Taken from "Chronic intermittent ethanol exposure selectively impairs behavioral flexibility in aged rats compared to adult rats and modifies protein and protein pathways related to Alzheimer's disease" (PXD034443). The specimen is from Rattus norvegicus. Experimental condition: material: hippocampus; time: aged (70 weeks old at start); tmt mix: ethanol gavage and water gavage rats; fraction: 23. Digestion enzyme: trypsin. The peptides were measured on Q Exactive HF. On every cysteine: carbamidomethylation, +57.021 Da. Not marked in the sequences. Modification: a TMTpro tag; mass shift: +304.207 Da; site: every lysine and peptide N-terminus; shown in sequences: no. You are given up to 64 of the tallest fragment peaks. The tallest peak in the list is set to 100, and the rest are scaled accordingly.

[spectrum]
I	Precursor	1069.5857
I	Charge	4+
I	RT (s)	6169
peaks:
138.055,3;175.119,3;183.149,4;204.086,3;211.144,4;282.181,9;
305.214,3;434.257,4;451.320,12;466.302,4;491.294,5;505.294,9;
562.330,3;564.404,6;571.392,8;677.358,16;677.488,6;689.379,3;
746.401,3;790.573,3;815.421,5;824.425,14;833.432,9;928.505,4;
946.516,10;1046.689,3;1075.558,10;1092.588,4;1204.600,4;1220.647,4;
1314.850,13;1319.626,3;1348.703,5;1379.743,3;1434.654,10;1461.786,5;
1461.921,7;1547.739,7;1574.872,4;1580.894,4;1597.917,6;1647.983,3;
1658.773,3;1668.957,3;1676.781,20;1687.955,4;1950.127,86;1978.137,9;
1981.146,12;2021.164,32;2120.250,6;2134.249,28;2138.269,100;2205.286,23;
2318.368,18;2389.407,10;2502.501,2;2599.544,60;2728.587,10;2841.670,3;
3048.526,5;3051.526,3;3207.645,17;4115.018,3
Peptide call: EAPSGSLEEDDLEPLALALAPALAPAPAPRPPQDLIGLR
Confidence in the match: 0.99
Runners-up: none close
Modified residues: only the fixed ones
Formula: C185[13C]7H313N47[15N]2O60
Calculated monoisotopic mass: 4274.3123 Da
Precursor error: +0.3 ppm
Matched intensity: 60%
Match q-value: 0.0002
Residues whose order the peaks leave open: P3-S4, P21-L23, P25-D34, L35-L38
Fragment ions: {"175.119": "y1 +R", "571.392": "y5", "1597.917": "y15", "1668.957": "y16 +A", "1950.127": "y19 +PAL", "2021.164": "y20 +A", "2134.249": "y21 +L", "2205.286": "y22 +A", "2318.368": "y23 +L", "2389.407": "y24 +A", "2502.501": "y25 +L", "2599.544": "y26 +P", "2728.587": "y27 +E", "2841.670": "y28 +L", "434.257": "b1 +E", "505.294": "b2 +A", "689.379": "b4 +PS", "746.401": "b5 +G", "833.432": "b6 +S", "946.516": "b7 +L", "1075.558": "b8 +E", "1204.600": "b9 +E", "1319.626": "b10 +D", "1434.654": "b11 +D", "1547.739": "b12 +L", "1676.781": "b13 +E", "1580.894": "y15-NH3", "815.421": "b6-H2O", "928.505": "b7-H2O", "1658.773": "b13-H2O", "183.149": "int. PL-CO", "211.144": "int. PL", "282.181": "int. PLA", "466.302": "int. PLALA", "305.214": "tag ion"}